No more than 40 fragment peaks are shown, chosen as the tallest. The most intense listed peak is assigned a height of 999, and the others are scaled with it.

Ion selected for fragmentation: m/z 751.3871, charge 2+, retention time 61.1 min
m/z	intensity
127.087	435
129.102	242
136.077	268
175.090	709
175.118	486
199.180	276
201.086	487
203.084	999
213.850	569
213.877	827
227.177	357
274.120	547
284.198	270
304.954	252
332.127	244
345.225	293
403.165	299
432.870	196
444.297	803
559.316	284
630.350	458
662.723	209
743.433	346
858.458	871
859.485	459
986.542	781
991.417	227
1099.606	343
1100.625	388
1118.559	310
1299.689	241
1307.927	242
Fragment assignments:
175.118: y1
345.225: y3
444.297: y4
559.316: y5
630.350: y6
743.433: y7
858.458: y8
986.542: y9
1099.606: y10
1299.689: y12
203.084: b2
274.120: b3
403.165: b4
175.090: a2
201.086: AE internal
332.127: MAE internal
Sequence: AMAELQDLADVGLR
Reliability: 0.99
Modifications: none
Cleavages seen: 11 of 13
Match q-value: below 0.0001
Source protein: HTH-type transcriptional regulator MmpR5 (mmpR5, I6Y8F7)
Residues: 110-123
Organism: Mycobacterium tuberculosis
Order not fixed by the main ion series: A1-M2, G12-L13

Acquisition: Species sampled: Mycobacterium tuberculosis. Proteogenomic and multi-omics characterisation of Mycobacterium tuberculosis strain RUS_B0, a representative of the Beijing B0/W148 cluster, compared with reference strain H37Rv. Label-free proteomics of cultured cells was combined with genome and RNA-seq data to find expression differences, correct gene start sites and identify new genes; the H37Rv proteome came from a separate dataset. Sample details: material: cells; medium: Middlebrook 7H9 with OADC; extract: whole-cell lysate, in-gel trypsin digest. The protease here was trypsin. Acquisition instrument: Q Exactive.